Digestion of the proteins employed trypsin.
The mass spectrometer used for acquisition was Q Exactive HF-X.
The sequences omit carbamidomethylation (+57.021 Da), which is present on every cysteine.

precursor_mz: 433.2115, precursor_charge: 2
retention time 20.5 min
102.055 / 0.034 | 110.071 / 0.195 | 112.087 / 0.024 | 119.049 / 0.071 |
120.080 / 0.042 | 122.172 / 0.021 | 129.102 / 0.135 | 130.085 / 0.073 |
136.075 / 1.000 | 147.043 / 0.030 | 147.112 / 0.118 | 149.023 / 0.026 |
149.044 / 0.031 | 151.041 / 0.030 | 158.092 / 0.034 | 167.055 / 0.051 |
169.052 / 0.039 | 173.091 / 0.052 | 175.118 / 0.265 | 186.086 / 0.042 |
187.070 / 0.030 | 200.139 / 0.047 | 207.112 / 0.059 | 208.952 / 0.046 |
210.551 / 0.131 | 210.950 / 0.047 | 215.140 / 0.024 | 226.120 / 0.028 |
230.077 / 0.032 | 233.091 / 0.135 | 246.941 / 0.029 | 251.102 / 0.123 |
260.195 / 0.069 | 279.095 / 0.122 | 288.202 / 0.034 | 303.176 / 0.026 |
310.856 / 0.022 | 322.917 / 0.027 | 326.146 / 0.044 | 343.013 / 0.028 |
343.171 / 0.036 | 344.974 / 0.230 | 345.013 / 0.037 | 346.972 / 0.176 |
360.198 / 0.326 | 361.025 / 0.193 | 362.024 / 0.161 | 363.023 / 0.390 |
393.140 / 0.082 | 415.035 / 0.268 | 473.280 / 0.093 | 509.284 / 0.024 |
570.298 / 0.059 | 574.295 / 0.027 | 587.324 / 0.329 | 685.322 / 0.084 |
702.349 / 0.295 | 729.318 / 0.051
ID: YDNIGQR
Probability correct: 99%
Modified residues: none; Monoisotopic mass: 864.4090 Da; Error: -0.6 ppm; Matched intensity: 47%; Bonds covered: 6 of 6; Observed mass: 864.408 Da; Order not fixed by the main ion series: none
Ions assigned:
102.055 / 0.034 (unknown) | 110.071 / 0.195 (unknown) | 112.087 / 0.024 (immonium R-17) | 119.049 / 0.071 (unknown) |
120.080 / 0.042 (unknown) | 122.172 / 0.021 (unknown) | 129.102 / 0.135 (unknown) | 130.085 / 0.073 (unknown) |
136.075 / 1.000 (immonium Y) | 147.043 / 0.030 (unknown) | 147.112 / 0.118 (unknown) | 149.023 / 0.026 (unknown) |
149.044 / 0.031 (unknown) | 151.041 / 0.030 (unknown) | 158.092 / 0.034 (y(1)-17) | 167.055 / 0.051 (unknown) |
169.052 / 0.039 (unknown) | 173.091 / 0.052 (unknown) | 175.118 / 0.265 (y(1)) | 186.086 / 0.042 (int GQ) |
187.070 / 0.030 (unknown) | 200.139 / 0.047 (unknown) | 207.112 / 0.059 (unknown) | 208.952 / 0.046 (unknown) |
210.551 / 0.131 (unknown) | 210.950 / 0.047 (unknown) | 215.140 / 0.024 (unknown) | 226.120 / 0.028 (unknown) |
230.077 / 0.032 (int DN) | 233.091 / 0.135 (unknown) | 246.941 / 0.029 (unknown) | 251.102 / 0.123 (a(2)) |
260.195 / 0.069 (unknown) | 279.095 / 0.122 (b(2)) | 288.202 / 0.034 (unknown) | 303.176 / 0.026 (y(2)) |
310.856 / 0.022 (unknown) | 322.917 / 0.027 (unknown) | 326.146 / 0.044 (unknown) | 343.013 / 0.028 (unknown) |
343.171 / 0.036 (y(3)-17) | 344.974 / 0.230 (unknown) | 345.013 / 0.037 (unknown) | 346.972 / 0.176 (unknown) |
360.198 / 0.326 (y(3)) | 361.025 / 0.193 (unknown) | 362.024 / 0.161 (unknown) | 363.023 / 0.390 (unknown) |
393.140 / 0.082 (b(3)) | 415.035 / 0.268 (unknown) | 473.280 / 0.093 (y(4)) | 509.284 / 0.024 (unknown) |
570.298 / 0.059 (y(5)-17) | 574.295 / 0.027 (unknown) | 587.324 / 0.329 (y(5)) | 685.322 / 0.084 (y(6)-17) |
702.349 / 0.295 (y(6)) | 729.318 / 0.051 (unknown)